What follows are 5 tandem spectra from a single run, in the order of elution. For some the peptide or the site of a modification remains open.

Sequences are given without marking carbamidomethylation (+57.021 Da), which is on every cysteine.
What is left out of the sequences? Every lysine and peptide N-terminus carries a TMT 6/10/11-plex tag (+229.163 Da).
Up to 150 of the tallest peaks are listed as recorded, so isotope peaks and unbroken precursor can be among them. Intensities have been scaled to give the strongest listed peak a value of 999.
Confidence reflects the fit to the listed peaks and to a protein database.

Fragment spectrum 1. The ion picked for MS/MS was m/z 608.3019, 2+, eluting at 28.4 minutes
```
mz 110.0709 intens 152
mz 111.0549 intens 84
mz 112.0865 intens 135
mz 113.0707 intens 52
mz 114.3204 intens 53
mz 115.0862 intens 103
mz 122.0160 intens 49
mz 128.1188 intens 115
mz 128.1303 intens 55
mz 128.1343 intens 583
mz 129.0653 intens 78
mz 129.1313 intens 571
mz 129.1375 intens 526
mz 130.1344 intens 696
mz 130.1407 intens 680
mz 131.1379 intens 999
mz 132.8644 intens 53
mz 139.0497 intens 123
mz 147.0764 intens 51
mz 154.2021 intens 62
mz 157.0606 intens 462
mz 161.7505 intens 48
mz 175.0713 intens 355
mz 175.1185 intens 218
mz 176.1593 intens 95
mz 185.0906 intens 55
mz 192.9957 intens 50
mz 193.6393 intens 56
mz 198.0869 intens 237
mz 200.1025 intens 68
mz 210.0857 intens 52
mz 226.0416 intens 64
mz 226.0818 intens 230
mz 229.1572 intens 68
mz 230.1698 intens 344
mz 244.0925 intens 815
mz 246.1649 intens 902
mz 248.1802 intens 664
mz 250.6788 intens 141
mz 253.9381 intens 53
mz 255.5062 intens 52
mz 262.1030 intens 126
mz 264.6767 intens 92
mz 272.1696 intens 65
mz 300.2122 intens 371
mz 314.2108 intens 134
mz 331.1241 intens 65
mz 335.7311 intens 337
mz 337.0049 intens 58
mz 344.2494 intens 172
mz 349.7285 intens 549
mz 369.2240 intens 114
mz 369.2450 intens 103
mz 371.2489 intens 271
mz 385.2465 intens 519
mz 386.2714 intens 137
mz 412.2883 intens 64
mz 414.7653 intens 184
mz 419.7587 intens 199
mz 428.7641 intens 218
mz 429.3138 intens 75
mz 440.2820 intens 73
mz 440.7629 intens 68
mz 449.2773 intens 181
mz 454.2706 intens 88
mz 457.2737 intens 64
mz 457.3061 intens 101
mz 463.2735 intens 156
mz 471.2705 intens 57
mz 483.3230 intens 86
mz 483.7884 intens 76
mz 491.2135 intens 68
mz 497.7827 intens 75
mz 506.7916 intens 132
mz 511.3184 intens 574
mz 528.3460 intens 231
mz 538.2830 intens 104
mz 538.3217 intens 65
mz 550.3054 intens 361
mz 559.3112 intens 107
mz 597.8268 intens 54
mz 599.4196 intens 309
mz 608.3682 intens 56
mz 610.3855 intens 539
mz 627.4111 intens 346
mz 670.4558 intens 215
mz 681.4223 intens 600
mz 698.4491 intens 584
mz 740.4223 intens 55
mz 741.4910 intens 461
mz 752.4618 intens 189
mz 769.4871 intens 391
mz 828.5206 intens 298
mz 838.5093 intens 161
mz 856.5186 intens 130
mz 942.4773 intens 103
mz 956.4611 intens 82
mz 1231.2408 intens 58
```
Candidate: RAAVAASSS(+79.97)S
ID confidence: 90%
Other contenders: RAAVAASS(+79.97)SS - 5%
Calculated mass: 1214.5859 Da; Intensity explained: 58%; Bond coverage: 7 of 9; Organism: Homo sapiens
Matched peaks (first sequence):
imm R-NH3	112.0865
reporter	128.1303
reporter	128.1343
reporter	129.1313
reporter	129.1375
reporter	130.1344
reporter	130.1407
reporter	131.1379
y2-H3PO4+	175.0713
cleaved tag	230.1698
y3-H3PO4+	262.1030
b5++	349.7285
b6++	385.2465
b1+	386.2714
b7-H2O++	419.7587
b7++	428.7641
a2+	429.3138
b2-NH3+	440.2820
b2+	457.3061
b8-H2O++	463.2735
y6-H3PO4+	491.2135
b9-H3PO4++	506.7916
b3-NH3+	511.3184
b3+	528.3460
precursor-H3PO4++	559.3112
a4+	599.4196
b4-NH3+	610.3855
b4+	627.4111
a5+	670.4558
b5-NH3+	681.4223
b5+	698.4491
a6+	741.4910
b6-NH3+	752.4618
b6+	769.4871
a7+	828.5206
b7-H2O+	838.5093
b7+	856.5186

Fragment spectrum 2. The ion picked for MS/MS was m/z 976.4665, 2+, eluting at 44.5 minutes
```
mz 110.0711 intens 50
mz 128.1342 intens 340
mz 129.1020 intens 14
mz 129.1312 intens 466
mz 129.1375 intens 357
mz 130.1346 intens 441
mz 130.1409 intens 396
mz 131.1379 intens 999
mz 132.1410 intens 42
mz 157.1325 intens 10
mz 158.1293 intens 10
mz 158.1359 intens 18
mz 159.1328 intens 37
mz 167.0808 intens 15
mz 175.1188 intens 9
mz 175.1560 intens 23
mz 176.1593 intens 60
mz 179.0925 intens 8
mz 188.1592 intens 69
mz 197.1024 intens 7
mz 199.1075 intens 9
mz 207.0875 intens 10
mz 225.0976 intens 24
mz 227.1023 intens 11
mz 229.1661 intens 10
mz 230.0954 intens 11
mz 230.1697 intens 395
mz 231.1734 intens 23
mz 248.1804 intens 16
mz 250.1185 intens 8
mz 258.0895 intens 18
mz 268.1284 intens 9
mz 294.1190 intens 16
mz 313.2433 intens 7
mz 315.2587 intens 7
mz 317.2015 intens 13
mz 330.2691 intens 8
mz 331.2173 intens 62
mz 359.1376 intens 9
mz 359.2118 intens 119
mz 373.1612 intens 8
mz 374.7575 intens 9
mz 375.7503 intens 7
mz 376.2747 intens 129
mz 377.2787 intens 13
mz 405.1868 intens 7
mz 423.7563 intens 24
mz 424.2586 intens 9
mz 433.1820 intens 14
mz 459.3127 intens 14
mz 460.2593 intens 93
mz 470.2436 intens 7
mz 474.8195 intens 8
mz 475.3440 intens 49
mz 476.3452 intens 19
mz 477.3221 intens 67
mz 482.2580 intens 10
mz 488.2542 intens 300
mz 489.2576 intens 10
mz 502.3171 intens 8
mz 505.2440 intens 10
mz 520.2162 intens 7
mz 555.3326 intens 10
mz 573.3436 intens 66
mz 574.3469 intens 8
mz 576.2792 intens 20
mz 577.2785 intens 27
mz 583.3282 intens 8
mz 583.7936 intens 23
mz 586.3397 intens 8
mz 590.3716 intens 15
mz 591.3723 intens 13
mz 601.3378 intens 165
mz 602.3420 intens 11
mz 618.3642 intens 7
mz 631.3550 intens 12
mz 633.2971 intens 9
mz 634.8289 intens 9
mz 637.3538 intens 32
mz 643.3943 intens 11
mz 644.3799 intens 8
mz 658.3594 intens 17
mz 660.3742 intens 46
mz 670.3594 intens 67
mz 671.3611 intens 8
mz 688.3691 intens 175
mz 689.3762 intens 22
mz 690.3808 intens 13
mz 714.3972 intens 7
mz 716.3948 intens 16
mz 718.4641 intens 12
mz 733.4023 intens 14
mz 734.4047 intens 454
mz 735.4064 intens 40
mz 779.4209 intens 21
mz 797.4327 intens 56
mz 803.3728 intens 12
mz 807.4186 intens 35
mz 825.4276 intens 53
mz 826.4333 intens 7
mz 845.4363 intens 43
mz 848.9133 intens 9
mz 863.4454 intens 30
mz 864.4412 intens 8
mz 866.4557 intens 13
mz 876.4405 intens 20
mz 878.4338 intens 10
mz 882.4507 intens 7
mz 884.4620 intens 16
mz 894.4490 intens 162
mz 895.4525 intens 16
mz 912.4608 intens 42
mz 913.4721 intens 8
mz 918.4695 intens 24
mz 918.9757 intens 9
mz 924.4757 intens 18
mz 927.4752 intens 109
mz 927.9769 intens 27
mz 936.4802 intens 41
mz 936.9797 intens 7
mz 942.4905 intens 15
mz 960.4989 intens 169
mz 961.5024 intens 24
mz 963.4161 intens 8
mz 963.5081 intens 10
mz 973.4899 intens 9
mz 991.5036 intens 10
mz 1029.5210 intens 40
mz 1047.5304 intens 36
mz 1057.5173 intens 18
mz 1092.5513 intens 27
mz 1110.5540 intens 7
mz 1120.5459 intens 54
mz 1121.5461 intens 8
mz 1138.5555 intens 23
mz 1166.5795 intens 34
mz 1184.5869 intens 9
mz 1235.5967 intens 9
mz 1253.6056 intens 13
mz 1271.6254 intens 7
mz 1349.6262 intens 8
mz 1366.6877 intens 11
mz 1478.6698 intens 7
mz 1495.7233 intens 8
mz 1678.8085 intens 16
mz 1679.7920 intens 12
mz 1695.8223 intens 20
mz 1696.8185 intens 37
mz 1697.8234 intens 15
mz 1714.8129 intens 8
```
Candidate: EELSHS(+79.97)PEPCTK
ID confidence: 99%
Other contenders: none in contention
Calculated mass: 1950.9164 Da; Intensity explained: 83%; Bond coverage: 11 of 11; Organism: Homo sapiens
Matched peaks:
imm H	110.0711
reporter	128.1342
reporter	129.1312
reporter	129.1375
reporter	130.1346
reporter	130.1409
reporter	131.1379
reporter M+1	132.1410
SH-CO internal	197.1024
PE-CO internal	199.1075
SH-H2O internal	207.0875
SH internal	225.0976
PE internal	227.1023
PC-CO internal	230.0954
cleaved tag	230.1697
cleaved tag M+1	231.1734
PC internal	258.0895
a1+	331.2173
PCT internal	359.1376
b1+	359.2118
y1+	376.2747
y1+ M+1	377.2787
y2-H2O+	459.3127
a2+	460.2593
b2-H2O+	470.2436
y2+	477.3221
b2+	488.2542
b2+ M+1	489.2576
a3+	573.3436
a3+ M+1	574.3469
b3-H2O+	583.3282
y8-H3PO4++	583.7936
b3+	601.3378
b3+ M+1	602.3420
y3+	637.3538
a4+	660.3742
b4-H2O+	670.3594
b4-H2O+ M+1	671.3611
b4+	688.3691
b4+ M+1	689.3762
b4+ M+2	690.3808
y4-H2O+	716.3948
y4+	734.4047
y4+ M+1	735.4064
a5+	797.4327
b5-H2O+	807.4186
b5+	825.4276
b5+ M+1	826.4333
y5-H2O+	845.4363
y5+	863.4454
y5+ M+1	864.4412
b6-H3PO4+	894.4490
b6-H3PO4+ M+1	895.4525
precursor-H3PO4++	927.4752
precursor-H3PO4++ M+1	927.9769
y6-H2O+	942.4905
y6+	960.4989
y6+ M+1	961.5024
b7-H3PO4+	991.5036
y7-H3PO4+	1029.5210
b8-H3PO4+	1120.5459
b8-H3PO4+ M+1	1121.5461
y8-H3PO4+	1166.5795
y9-H3PO4+	1253.6056
y10-H3PO4+	1366.6877
b11-H3PO4+	1478.6698

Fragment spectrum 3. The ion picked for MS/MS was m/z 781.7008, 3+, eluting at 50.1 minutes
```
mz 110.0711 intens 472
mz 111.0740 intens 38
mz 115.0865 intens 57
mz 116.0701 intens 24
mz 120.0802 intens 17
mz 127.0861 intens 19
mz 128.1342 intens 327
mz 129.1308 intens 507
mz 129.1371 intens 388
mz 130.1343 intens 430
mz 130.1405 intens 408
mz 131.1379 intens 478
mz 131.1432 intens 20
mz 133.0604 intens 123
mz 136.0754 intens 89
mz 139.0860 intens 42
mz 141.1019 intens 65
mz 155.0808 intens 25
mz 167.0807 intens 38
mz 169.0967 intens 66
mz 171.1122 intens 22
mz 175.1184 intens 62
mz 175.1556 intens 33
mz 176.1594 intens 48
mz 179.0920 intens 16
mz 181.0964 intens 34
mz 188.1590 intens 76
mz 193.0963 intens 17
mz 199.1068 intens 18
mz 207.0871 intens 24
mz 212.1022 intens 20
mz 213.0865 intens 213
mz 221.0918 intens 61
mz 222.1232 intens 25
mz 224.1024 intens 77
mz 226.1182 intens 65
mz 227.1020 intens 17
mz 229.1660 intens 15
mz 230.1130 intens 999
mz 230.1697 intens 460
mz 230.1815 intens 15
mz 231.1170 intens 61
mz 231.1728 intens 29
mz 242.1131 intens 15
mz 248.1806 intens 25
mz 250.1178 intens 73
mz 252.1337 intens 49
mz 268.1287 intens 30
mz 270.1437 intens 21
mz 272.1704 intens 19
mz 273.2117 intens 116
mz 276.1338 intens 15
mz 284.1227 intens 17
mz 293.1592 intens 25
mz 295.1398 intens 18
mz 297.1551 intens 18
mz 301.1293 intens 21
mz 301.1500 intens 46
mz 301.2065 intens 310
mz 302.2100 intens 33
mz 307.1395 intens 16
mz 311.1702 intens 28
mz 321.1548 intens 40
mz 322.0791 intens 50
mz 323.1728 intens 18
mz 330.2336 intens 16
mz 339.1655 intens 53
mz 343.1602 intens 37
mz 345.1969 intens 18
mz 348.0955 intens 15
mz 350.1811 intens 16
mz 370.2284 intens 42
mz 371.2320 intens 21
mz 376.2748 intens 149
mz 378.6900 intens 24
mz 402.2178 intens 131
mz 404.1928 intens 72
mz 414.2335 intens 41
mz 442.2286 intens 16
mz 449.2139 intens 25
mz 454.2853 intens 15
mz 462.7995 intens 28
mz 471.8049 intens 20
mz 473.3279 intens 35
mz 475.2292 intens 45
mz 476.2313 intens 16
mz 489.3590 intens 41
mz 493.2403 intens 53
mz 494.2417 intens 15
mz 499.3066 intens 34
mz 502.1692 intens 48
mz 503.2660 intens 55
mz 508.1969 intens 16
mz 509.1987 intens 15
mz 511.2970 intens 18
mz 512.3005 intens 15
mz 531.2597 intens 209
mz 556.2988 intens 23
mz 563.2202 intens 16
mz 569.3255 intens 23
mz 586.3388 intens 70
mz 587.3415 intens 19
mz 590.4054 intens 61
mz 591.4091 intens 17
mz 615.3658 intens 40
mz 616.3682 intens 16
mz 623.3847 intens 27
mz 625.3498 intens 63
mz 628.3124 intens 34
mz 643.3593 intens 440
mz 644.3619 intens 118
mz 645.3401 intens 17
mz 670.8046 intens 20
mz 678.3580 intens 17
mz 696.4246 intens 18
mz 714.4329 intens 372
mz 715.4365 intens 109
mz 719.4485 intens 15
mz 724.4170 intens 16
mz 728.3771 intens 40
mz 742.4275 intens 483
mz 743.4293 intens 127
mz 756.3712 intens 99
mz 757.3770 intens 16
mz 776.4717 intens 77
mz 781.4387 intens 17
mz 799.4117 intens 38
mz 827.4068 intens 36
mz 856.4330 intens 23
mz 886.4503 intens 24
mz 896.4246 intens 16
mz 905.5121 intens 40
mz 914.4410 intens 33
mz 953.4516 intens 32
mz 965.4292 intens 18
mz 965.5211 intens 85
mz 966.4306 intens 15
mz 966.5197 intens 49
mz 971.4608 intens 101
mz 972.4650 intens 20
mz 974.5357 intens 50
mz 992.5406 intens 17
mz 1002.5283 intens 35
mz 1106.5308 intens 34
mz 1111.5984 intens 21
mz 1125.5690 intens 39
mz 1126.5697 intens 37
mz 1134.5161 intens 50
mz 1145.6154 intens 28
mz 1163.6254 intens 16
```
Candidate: GDEPQASGYHS(+79.97)EGETLK
ID confidence: 99%
Other contenders: none in contention
Calculated mass: 2342.0833 Da; Intensity explained: 44%; Bond coverage: 14 of 16; Organism: Homo sapiens
Matched peaks:
imm H	110.0711
imm H M+1	111.0740
reporter	128.1342
reporter	129.1308
reporter	129.1371
reporter	130.1343
reporter	130.1405
reporter	131.1379
reporter	131.1432
imm Y	136.0754
cleaved tag	230.1697
cleaved tag M+1	231.1728
PQA internal	297.1551
y1+	376.2748
b2+	402.2178
y2+	489.3590
a3+	503.2660
b3+	531.2597
y8-H3PO4++	556.2988
y3+	590.4054
y3+ M+1	591.4091
b4+	628.3124
b11-H3PO4++	670.8046
y4+	719.4485
a5+	728.3771
b5+	756.3712
b5+ M+1	757.3770
y5+	776.4717
a6+	799.4117
b6+	827.4068
a7+	886.4503
b7-H2O+	896.4246
y6+	905.5121
b7+	914.4410
b8-H2O+	953.4516
b8+	971.4608
b8+ M+1	972.4650
y7-H3PO4+	974.5357
a9+	1106.5308
y8-H3PO4+	1111.5984
b9+	1134.5161

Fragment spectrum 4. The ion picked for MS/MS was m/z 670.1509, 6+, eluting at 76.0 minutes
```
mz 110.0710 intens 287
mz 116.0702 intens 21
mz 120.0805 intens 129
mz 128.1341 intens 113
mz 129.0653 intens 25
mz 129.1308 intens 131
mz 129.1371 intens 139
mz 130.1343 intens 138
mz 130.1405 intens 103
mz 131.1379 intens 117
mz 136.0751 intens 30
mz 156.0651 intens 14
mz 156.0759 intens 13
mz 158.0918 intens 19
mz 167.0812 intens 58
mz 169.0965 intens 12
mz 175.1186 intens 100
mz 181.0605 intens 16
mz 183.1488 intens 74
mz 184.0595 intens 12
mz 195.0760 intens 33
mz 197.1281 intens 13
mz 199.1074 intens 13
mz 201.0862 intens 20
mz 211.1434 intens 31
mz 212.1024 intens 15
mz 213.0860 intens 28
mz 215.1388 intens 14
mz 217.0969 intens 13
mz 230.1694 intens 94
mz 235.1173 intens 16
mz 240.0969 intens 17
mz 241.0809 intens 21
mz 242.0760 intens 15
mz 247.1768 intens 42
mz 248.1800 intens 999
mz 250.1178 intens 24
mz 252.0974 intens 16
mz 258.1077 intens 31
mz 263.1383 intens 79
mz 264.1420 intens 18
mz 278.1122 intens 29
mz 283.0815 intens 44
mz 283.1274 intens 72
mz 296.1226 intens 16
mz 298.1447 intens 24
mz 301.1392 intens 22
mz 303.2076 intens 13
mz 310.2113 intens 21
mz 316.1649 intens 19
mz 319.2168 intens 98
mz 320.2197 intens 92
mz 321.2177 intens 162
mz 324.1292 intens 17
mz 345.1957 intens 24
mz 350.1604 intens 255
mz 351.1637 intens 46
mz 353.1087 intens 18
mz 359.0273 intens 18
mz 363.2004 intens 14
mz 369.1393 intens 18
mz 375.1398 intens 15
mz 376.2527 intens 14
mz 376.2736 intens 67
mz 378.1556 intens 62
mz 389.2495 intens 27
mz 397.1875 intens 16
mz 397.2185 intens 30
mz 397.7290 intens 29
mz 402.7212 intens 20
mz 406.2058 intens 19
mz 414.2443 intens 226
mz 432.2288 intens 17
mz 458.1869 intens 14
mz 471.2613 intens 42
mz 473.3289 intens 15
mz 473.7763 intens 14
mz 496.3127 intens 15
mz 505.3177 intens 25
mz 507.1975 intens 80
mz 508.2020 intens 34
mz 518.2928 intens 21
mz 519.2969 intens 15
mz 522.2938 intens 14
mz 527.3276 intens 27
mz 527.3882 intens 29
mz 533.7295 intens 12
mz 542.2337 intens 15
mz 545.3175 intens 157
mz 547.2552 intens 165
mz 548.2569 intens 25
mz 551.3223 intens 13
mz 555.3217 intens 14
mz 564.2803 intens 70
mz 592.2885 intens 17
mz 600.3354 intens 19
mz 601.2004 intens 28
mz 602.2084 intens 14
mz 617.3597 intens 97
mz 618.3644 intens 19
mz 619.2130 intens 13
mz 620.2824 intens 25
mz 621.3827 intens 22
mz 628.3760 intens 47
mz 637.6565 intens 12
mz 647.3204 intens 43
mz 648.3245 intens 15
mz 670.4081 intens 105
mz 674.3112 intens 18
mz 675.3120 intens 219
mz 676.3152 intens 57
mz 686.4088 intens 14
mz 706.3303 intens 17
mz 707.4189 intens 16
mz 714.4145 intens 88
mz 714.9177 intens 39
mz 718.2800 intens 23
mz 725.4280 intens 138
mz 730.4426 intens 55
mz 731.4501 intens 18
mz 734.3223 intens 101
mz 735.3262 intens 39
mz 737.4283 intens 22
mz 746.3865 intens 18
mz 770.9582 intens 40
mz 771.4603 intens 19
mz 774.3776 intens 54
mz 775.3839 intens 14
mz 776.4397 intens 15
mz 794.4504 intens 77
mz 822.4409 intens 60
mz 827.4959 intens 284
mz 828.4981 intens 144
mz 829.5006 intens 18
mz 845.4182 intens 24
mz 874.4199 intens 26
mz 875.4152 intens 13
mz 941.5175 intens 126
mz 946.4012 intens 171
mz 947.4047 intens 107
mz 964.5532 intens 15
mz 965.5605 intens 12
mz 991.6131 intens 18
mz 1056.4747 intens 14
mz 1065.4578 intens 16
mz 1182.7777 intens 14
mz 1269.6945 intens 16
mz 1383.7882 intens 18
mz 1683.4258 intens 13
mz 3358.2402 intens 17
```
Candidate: DSDQVAQS(+79.97)DGEES(+79.97)PAAEEQLLGEHIKEEK
ID confidence: 90%
Other contenders: none in contention
Calculated mass: 4014.8593 Da; Intensity explained: 30%; Bond coverage: 13 of 28; Organism: Homo sapiens
Matched peaks:
imm H	110.0710
reporter	128.1341
reporter	129.1308
reporter	129.1371
reporter	130.1343
reporter	130.1405
reporter	131.1379
cleaved tag	230.1694
GEH internal	324.1292
b1+	345.1957
y1+	376.2736
b2+	432.2288
AEEQ internal	458.1869
y4++	496.3127
y2+	505.3177
b3+	547.2552
b3+ M+1	548.2569
y6++	621.3827
a4+	647.3204
a4+ M+1	648.3245
b4+	675.3120
b4+ M+1	676.3152
y8++	714.4145
y8++ M+1	714.9177
a5+	746.3865
y9++	770.9582
y9++ M+1	771.4603
b5+	774.3776
b5+ M+1	775.3839
y10++	827.4959
b6+	845.4182
y4+	991.6131

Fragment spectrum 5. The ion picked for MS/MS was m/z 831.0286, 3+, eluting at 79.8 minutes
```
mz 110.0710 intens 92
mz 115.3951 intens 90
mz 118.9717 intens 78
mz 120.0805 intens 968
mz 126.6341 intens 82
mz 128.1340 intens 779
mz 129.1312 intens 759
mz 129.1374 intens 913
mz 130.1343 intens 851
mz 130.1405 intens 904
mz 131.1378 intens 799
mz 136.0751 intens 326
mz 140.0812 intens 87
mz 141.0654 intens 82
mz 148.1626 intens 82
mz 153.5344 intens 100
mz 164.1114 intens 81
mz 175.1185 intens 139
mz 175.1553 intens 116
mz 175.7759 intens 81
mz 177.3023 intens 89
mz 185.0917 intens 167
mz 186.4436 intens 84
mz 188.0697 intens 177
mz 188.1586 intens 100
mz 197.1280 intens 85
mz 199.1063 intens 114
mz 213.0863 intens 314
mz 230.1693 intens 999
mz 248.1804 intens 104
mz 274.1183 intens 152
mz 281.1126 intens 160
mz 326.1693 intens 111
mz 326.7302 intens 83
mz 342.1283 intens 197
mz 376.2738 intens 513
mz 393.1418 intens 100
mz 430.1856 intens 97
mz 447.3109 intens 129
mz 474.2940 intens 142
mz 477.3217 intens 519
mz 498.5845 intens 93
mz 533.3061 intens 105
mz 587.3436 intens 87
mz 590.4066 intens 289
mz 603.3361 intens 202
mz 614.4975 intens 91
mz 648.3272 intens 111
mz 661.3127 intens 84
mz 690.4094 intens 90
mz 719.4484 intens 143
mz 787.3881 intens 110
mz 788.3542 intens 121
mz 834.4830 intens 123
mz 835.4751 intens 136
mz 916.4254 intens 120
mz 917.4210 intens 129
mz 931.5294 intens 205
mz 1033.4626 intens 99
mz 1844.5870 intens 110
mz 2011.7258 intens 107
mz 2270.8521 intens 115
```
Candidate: MLEDS(+79.97)ESS(+79.97)YEPDELTK
ID confidence: 35%
Other contenders: MLEDS(+79.97)ES(+79.97)SYEPDELTK - 30%; MLEDS(+79.97)ESSY(+79.97)EPDELTK - 20%; MLEDSES(+79.97)S(+79.97)YEPDELTK - 10%
Organism: Homo sapiens
Matched peaks (first sequence):
reporter	128.1340
reporter	129.1312
reporter	129.1374
reporter	130.1343
reporter	130.1405
reporter	131.1378
imm Y	136.0751
cleaved tag	230.1693
EPD internal	342.1283
y1+	376.2738
b2+	474.2940
y2+	477.3217
y3+	590.4066
b3+	603.3361
y4+	719.4484
b5-H3PO4+	787.3881
y5+	834.4830
b6-H3PO4+	916.4254
b6-H3PO4+ M+1	917.4210
y6+	931.5294

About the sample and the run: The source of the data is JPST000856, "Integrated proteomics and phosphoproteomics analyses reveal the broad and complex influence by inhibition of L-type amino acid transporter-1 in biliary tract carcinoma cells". The sample material stems from Homo sapiens. The sample: strain: KKU-100; material: biliary tract cancer cells; extract: IMAC phosphopeptide enrichment. The protein sample was treated with trypsin for digestion. Spectra from Q Exactive.